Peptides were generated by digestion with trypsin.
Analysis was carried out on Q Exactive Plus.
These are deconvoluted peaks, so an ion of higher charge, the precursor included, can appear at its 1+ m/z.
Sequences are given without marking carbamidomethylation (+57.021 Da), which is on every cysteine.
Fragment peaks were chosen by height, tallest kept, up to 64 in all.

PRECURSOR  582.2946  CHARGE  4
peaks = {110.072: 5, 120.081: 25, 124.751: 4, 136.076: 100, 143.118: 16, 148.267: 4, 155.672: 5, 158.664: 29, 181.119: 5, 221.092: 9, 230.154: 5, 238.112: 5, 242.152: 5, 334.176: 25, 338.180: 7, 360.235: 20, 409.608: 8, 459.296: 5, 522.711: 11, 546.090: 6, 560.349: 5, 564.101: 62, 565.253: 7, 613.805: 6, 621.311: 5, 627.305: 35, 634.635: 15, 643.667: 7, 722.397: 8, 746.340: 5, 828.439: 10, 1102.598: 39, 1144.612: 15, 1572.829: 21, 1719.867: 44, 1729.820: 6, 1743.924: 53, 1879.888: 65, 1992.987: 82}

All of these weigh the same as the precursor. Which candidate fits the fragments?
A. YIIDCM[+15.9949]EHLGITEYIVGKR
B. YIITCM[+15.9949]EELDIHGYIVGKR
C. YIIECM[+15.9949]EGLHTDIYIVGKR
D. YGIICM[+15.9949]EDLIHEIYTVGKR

Best fit: D
Matches (b and y ions) = 3 for A, 3 for B, 3 for C and 13 for D.

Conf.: 99%
Fragment annotation:
* 110.072 = imm(H)
* 136.076 = imm(Y)
* 221.092 = b2+
* 230.154 = y4++
* 334.176 = b3+
* 360.235 = y3+
* 459.296 = y4+
* 560.349 = y5+
* 627.305 = y15+++
* 722.397 = y12++
* 1102.598 = y9+
* 1572.829 = y13+
* 1719.867 = y14+
* 1879.888 = y15+
* 1992.987 = y16+